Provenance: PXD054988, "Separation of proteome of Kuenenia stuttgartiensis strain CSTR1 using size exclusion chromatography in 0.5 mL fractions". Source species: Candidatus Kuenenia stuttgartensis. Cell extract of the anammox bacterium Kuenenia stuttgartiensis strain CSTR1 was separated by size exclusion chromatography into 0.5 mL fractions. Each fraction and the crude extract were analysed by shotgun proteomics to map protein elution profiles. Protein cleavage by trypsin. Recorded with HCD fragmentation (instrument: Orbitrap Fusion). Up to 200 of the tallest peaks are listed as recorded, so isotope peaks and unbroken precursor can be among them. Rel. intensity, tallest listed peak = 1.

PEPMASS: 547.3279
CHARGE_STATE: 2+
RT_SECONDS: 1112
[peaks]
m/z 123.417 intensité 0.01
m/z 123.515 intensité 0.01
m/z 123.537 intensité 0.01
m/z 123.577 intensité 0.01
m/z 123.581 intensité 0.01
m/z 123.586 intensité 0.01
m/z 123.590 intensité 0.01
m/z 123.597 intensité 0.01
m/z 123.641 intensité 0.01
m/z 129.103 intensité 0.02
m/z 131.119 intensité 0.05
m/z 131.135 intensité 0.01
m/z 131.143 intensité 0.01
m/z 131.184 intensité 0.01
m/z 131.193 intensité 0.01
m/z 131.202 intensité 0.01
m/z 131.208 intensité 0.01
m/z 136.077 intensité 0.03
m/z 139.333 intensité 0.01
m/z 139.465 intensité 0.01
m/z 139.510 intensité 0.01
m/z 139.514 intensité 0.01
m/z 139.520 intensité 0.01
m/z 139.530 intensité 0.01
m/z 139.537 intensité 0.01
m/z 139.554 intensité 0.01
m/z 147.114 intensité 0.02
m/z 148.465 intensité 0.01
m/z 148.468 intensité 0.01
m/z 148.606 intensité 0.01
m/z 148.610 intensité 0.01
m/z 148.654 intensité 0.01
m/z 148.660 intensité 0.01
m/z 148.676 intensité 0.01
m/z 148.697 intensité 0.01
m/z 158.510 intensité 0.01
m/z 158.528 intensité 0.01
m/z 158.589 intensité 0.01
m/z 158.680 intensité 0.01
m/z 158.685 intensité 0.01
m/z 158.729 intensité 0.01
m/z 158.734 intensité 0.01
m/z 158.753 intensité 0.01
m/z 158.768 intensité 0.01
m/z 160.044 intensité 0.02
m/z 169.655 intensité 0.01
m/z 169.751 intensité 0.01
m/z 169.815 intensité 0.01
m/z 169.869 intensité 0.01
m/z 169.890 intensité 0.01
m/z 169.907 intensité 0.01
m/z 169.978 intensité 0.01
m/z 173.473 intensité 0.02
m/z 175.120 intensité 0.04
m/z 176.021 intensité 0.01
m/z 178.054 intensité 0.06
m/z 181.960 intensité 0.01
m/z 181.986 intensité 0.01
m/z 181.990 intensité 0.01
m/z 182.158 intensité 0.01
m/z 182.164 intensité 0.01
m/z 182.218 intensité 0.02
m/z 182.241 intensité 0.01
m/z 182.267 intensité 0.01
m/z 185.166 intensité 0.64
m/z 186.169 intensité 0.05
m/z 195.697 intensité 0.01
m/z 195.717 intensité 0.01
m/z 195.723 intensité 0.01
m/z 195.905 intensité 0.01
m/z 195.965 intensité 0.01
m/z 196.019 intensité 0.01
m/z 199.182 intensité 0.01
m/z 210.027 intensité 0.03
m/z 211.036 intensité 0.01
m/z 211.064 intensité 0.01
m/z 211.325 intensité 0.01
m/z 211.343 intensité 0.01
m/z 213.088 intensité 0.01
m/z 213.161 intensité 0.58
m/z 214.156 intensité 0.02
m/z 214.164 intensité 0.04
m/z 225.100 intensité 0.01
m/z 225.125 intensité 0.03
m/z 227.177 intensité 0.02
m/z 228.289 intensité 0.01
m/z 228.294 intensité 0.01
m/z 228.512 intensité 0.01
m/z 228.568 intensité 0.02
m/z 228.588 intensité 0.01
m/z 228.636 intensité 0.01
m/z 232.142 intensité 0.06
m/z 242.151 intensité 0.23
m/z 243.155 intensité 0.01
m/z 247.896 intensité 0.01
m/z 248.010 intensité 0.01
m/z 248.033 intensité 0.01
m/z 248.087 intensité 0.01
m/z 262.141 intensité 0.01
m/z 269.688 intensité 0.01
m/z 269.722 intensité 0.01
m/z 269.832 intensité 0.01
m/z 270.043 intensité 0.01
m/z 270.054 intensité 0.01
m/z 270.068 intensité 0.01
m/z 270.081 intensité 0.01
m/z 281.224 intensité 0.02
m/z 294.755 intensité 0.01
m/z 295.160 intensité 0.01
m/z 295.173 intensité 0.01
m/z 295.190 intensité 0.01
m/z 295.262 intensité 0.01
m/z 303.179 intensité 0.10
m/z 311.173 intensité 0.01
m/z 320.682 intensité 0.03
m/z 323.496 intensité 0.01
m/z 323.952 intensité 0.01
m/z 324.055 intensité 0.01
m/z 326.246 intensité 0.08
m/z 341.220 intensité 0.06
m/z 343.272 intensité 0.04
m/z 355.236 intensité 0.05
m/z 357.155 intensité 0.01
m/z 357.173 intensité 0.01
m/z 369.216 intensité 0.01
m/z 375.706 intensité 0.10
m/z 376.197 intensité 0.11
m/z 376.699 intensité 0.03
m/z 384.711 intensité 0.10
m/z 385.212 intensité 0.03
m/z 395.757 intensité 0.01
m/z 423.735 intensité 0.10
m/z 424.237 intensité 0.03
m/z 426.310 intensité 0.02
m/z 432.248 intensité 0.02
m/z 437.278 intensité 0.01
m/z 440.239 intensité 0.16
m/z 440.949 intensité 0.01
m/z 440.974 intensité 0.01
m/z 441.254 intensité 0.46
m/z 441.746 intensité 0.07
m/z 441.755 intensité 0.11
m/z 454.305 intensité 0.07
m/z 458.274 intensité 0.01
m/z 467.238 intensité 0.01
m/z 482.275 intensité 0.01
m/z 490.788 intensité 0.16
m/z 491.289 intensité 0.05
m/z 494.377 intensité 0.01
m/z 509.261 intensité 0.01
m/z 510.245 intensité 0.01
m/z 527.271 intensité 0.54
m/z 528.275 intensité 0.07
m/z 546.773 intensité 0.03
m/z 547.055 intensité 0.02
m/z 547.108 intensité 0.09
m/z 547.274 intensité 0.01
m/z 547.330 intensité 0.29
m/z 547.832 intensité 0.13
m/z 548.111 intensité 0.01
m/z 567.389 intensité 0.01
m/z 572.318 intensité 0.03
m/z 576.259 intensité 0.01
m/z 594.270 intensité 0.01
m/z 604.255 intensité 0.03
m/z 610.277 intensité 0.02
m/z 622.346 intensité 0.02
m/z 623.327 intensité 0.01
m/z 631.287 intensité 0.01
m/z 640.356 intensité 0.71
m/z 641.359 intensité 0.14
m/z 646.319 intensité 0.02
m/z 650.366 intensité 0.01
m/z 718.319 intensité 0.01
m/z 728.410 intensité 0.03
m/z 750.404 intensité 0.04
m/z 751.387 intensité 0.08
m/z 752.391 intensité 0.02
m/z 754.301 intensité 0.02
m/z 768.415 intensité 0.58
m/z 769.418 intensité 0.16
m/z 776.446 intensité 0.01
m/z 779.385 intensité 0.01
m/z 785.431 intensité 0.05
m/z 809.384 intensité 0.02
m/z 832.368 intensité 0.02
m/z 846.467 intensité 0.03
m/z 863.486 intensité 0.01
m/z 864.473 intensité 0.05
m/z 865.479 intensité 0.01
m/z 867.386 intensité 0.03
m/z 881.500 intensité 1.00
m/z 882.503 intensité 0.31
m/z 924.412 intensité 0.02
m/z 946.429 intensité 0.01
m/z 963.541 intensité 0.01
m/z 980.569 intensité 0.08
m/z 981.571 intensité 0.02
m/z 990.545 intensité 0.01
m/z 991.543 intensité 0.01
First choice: IVLQLSHAGR (near certain)
PTMs: none | Formula: C48H84N16O13 | Theoretical neutral mass: 1092.6404 Da | Share of listed intensity explained: 77% | Neutral mass: 1092.641 Da
Ion assignments: 175.120 -> y(1) | 185.166 -> a(2) | 186.169 -> a(2) 13C | 213.161 -> b(2) | 214.156 -> internal-LQ-CO | 214.164 -> b(2) 13C | 225.100 -> internal-SH | 232.142 -> y(2) | 242.151 -> internal-LQ | 243.155 -> internal-LQ 13C | 303.179 -> y(3) | 320.682 -> y(6)²⁺ | 326.246 -> b(3) | 341.220 -> internal-VLQ | 355.236 -> internal-LQL | 375.706 -> y(7)-H2O²⁺ | 376.197 -> y(7)-NH3²⁺ | 376.699 -> y(7)-NH3²⁺ 13C | 384.711 -> y(7)²⁺ | 385.212 -> y(7)²⁺ 13C | 426.310 -> a(4) | 432.248 -> y(8)-H2O²⁺ | 437.278 -> b(4)-NH3 | 440.239 -> y(4) | 441.254 -> y(8)²⁺ | 441.755 -> y(8)²⁺ 13C | 454.305 -> b(4) | 482.275 -> y(9)-NH3²⁺ | 490.788 -> y(9)²⁺ | 491.289 -> y(9)²⁺ 13C | 509.261 -> y(5)-H2O | 510.245 -> y(5)-NH3 | 527.271 -> y(5) | 528.275 -> y(5) 13C | 547.330 -> precursor²⁺ | 547.832 -> precursor²⁺ 13C | 567.389 -> b(5) | 622.346 -> y(6)-H2O | 623.327 -> y(6)-NH3 | 640.356 -> y(6) | 641.359 -> y(6) 13C | 750.404 -> y(7)-H2O | 751.387 -> y(7)-NH3 | 752.391 -> y(7)-NH3 13C | 768.415 -> y(7) | 769.418 -> y(7) 13C | 863.486 -> y(8)-H2O | 864.473 -> y(8)-NH3 | 865.479 -> y(8)-NH3 13C | 881.500 -> y(8) | 882.503 -> y(8) 13C | 963.541 -> y(9)-NH3 | 980.569 -> y(9) | 981.571 -> y(9) 13C